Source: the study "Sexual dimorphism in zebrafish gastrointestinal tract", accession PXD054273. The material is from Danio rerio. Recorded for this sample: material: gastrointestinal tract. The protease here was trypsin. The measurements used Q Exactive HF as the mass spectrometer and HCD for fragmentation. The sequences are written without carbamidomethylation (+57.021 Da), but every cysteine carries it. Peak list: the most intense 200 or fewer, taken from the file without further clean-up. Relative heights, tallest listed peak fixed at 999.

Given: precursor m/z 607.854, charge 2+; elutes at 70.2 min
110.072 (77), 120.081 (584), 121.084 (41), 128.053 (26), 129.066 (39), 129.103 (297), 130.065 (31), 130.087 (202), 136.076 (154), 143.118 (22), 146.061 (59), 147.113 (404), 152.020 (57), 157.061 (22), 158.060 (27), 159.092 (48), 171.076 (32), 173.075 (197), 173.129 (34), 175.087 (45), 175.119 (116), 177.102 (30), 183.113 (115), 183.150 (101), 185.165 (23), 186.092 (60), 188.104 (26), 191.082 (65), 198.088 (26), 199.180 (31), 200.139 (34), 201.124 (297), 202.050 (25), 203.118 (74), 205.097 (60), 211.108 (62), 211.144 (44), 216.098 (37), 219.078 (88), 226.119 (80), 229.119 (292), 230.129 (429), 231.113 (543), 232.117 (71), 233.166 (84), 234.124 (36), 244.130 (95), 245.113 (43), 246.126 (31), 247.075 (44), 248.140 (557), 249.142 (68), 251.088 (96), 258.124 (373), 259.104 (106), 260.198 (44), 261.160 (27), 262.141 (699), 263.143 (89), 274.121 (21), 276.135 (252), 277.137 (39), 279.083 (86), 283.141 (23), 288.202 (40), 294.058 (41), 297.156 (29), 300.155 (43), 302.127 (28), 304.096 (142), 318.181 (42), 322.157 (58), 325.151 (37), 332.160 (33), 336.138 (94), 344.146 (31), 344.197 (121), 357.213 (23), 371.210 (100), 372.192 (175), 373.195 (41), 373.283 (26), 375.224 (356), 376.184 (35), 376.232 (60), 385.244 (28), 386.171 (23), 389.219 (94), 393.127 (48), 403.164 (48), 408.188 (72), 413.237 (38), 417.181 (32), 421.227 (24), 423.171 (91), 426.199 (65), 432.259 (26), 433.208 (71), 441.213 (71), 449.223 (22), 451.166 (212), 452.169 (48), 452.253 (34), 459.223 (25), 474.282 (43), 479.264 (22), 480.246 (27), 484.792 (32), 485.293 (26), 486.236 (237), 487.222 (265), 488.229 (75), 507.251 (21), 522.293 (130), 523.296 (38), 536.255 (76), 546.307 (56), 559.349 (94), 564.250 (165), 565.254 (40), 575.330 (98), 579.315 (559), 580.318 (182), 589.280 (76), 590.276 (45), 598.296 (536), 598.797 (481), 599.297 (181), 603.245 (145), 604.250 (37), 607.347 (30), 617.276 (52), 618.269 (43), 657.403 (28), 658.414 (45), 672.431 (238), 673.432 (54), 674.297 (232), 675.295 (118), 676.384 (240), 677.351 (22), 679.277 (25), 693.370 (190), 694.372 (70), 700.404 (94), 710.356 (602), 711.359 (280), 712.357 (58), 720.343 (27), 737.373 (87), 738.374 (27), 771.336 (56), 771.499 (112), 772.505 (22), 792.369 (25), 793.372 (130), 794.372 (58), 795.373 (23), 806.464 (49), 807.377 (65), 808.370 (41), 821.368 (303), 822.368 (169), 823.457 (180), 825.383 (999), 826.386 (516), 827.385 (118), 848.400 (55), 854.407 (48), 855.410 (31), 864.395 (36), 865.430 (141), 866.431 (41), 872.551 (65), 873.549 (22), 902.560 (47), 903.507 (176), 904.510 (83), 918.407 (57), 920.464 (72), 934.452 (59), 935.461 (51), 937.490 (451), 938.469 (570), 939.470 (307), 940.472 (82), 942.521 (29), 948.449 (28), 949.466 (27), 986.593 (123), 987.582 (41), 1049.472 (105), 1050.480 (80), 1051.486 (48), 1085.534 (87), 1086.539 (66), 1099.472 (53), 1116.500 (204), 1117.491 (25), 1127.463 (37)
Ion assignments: y1 +K 147.113; y2 +I 260.198; y3 +I 373.283; y5 +AD 559.349; y6 +L 672.431; y7 +V 771.499; y8 +T 872.551; y9 +N 986.593; b2 +EV 229.119; y1-18 129.103; y1-17 130.087; y9-18^2 484.792; b2-18 211.108; b3-18 325.151; b4-18 426.199; a2 201.124; internal LAD 300.155; internal TVLA 385.244; y9-18^2+i 485.293; y6+i 673.432; y7+i 772.505; y8+i 873.549
Peptide call: EVNTVLADIIK
Match probability: 99%
Modifications: none | Calculated mass: 1213.6918 Da | Matched intensity: 11% | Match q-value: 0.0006 | Protein match: VPS35 endosomal protein-sorting factor-like (vps35l, A4VCH4) | Position in protein: 521-531 | Species: Danio rerio | Precursor neutral mass: 1213.693 Da
Apparently also in the isolation window: KPDDM(+15.99)PAFPIFNSLGR (3+, m/z 607.64): y1 175.119; y4 432.259; b5 603.245; y6 693.370; b7 771.336; y8 903.507; b8 918.407